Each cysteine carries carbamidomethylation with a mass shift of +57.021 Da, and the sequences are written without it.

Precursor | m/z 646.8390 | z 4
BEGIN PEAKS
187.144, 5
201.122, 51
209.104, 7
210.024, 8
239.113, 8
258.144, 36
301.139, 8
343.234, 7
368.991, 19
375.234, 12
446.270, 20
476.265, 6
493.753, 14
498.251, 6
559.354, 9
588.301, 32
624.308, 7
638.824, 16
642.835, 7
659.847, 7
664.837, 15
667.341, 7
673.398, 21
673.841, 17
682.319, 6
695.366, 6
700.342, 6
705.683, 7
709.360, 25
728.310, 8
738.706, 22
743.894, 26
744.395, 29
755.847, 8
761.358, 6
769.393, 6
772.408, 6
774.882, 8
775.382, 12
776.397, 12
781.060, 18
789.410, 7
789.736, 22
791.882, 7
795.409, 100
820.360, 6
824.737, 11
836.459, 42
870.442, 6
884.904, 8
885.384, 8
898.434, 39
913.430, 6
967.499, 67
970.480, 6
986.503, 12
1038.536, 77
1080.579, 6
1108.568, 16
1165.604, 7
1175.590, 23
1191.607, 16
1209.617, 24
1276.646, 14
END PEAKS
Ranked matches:
1. SLGLVDRNNEPLTHAMYNLASLR | near certain, 99%
PTMs: none; Formula: C111H182N34O35S; Monoisotopic mass: 2583.3228 Da; Precursor mass error: +1.6 ppm; Matched intensity: 59%; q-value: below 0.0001; Measured neutral mass: 2583.327 Da
Assignments: y21(3+) 795.409, y9 1038.536, y8 967.499, b2 201.122, y7 836.459, b3 258.144, y10(2+) 588.301, y13(2+) 13C 744.395, y13(2+) 743.894, y10 1175.590, y19(3+) 738.706, y6 673.398, y4 446.270, y11(2+) 638.824, y11 1276.646, y20(3+) 776.397, y3 375.234, y5 559.354, internal TH 239.113, y17(3+) 667.341, internal HA 209.104, y18(3+) 705.683, y12(2+) 695.366

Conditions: Organisms in this study: Homo sapiens and Mus musculus. The protease here was trypsin. MS/MS acquired on Q Exactive.